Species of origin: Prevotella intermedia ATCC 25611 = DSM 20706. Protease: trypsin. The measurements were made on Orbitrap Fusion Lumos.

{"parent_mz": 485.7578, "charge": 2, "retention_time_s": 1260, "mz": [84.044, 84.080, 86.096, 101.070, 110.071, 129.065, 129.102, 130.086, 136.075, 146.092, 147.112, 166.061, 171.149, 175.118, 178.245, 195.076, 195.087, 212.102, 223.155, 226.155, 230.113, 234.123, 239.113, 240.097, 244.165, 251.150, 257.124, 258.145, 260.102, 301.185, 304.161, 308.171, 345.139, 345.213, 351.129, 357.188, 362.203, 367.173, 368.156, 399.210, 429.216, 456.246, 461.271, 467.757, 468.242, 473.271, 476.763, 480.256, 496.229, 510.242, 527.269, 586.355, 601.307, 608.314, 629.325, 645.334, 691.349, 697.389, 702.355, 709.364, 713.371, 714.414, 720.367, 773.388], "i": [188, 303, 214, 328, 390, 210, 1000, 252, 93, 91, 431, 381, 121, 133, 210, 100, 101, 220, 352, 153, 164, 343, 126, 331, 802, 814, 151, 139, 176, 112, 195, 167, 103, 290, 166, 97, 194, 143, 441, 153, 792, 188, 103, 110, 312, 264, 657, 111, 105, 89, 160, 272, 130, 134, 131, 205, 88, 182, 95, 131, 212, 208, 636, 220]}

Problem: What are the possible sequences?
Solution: {"LHGW[+15.9949]VSQK": "very likely, 90%"}

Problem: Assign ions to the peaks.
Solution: 147.112 y1 +K | 362.203 y3 +SQ | 461.271 y4 +V | 720.367 y6 +GW[+15.9949] | 429.216 y7^2+ +H | 251.150 b2 +LH | 308.171 b3 +G | 510.242 b4 +W[+15.9949] | 129.102 y1-H2O | 130.086 y1-NH3 | 258.145 y2-NH3 | 645.334 y5-H2O | 702.355 y6-H2O | 223.155 a2 | 496.229 int. HGW[+15.9949]V | 84.044 Q-NH3 immonium | 84.080 K-NH3 immonium | 86.096 L/I immonium | 101.070 Q immonium | 110.071 H immonium

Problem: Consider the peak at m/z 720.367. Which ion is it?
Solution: Peak at m/z 720.367, assigned y6: the last 6 residues (GWVSQK), charge 1+.

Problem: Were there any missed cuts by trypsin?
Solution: No site was missed.

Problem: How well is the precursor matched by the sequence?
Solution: Compared with the calculated m/z (485.7589), the error amounts to -2.2 ppm.